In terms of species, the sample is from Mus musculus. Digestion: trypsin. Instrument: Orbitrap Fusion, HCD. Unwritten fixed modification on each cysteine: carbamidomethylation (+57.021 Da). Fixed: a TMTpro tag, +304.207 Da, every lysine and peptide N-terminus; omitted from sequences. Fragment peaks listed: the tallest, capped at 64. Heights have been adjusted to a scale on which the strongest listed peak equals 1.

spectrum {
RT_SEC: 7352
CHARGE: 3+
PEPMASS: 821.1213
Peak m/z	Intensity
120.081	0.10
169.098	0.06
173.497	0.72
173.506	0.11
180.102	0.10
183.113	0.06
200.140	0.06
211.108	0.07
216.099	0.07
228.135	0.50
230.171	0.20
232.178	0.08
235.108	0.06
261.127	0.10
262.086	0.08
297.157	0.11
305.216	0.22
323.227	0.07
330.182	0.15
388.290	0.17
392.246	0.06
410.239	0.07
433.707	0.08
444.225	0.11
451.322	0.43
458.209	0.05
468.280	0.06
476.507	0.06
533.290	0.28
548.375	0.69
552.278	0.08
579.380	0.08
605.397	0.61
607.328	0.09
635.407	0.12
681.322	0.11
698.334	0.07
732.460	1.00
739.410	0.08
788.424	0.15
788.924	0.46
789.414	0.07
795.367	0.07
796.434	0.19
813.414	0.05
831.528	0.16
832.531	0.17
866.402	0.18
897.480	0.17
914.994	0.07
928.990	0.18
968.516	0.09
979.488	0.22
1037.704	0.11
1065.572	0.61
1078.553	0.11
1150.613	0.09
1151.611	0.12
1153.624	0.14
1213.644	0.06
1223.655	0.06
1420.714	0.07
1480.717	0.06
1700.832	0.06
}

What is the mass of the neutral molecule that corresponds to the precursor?
Mass (neutral) 2460.342 Da, computed as (m/z − 1.00728) × 3.

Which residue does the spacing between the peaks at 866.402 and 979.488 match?
Gap 113.086: leucine or isoleucine (L/I), residue mass 113.084.

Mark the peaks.
ion	m/z
tag ion	305.216
b1	392.246
y1	451.322
b2	552.278
y3	605.397
b3	681.322
b4	795.367
b5	866.402
b10++	928.990
b11-H2O++	968.516
b6	979.488
y4	1037.704
b7	1078.553

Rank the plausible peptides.
- SCENAIVCWKPGK (98%)

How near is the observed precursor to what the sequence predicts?
m/z calculated: 821.1219. Resulting error: -0.7 ppm.